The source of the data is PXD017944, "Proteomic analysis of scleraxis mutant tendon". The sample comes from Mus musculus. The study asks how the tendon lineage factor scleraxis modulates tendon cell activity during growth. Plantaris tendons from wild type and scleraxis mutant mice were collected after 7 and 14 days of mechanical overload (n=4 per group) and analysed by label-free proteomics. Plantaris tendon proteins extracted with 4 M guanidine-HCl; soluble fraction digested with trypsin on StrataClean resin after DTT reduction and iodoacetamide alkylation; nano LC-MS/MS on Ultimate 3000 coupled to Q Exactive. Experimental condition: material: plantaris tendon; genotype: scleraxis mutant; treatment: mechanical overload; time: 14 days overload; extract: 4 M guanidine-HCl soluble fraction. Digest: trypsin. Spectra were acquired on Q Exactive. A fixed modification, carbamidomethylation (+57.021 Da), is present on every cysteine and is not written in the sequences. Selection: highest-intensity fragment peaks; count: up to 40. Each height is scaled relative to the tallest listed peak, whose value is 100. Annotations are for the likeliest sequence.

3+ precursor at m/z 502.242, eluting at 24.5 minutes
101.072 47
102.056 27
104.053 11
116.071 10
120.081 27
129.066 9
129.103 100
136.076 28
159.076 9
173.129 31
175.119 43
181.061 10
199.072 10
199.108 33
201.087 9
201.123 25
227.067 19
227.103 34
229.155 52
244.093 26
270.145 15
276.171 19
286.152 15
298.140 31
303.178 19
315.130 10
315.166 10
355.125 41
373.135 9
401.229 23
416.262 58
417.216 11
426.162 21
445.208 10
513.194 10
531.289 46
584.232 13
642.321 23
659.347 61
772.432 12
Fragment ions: y1 (175.12); y2 (303.18); y3 (416.26); y4 (531.29); y5 (659.35); y6 (772.43); b3 (373.14); y2-NH3 (286.15); y5-NH3 (642.32); b2-H2O (227.07); b3-H2O (355.13); b4-H2O (426.16); a1 (102.06); DQA internal (315.13); imm(Q) (101.07); imm(M) (104.05)
Sequences that fit:
- EDQAMSAIQDLQR (99%)
Modified residues: none
Chemical formula: C60H101N19O24S
Intensity explained: 45%
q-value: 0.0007
Order not shown by the fragments: E1-Q3, A4-A7